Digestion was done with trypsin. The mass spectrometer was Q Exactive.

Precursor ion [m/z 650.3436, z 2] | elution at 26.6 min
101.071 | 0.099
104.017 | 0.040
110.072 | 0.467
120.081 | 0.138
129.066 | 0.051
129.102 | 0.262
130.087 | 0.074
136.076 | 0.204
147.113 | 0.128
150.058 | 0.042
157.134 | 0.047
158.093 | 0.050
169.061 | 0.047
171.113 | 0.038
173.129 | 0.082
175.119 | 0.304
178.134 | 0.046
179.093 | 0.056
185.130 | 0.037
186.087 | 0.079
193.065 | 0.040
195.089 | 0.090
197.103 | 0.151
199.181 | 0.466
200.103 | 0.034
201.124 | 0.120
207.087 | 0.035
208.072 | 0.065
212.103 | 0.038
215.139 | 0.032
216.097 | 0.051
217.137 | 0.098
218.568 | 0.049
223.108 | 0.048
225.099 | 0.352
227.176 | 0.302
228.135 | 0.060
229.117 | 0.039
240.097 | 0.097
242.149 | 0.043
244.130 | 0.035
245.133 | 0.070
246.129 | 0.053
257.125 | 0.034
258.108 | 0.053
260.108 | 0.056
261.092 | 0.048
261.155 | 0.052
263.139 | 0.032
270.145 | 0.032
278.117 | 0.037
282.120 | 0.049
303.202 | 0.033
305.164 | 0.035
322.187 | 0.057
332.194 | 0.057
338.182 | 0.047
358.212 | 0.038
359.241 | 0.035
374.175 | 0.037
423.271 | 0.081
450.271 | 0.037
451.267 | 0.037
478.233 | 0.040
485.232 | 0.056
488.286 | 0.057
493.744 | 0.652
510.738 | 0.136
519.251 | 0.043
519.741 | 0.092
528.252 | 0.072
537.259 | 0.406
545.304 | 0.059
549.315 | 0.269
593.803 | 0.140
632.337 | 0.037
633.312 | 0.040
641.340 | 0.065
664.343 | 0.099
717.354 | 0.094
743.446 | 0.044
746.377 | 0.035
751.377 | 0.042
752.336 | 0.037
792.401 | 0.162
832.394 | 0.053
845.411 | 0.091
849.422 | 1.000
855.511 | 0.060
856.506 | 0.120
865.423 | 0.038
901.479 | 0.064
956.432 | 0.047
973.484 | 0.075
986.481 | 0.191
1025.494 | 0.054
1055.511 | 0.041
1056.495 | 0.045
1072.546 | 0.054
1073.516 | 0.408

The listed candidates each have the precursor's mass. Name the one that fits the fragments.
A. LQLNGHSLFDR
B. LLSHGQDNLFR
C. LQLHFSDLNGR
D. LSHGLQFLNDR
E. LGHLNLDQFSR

Answer: B

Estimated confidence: confident
Ions assigned: imm(Q) (101.071) | imm(H) (110.072) | imm(F) (120.081) | y1-NH3+ (158.093) | int. LS-CO (173.129) | y1+ (175.119) | int. GQ (186.087) | int. HG (195.089) | int. SH-CO (197.103) | a2+ (199.181) | int. LS (201.124) | int. SH-H2O (207.087) | int. SH (225.099) | b2+ (227.176) | int. NL (228.135) | int. SHG (282.120) | y2-NH3+ (305.164) | y2+ (322.187) | int. LSH (338.182) | a4+ (423.271) | b4+ (451.267) | y8-NH3++ (485.232) | y8++ (493.744) | y9-H2O++ (528.252) | y9++ (537.259) | y4+ (549.315) | y10++ (593.803) | parent-H2O++ (641.340) | y5+ (664.343) | b7+ (751.377) | y6+ (792.401) | y7-NH3+ (832.394) | y7+ (849.422) | b8+ (865.423) | y8+ (986.481) | y9-H2O+ (1055.511) | y9-NH3+ (1056.495) | y9+ (1073.516)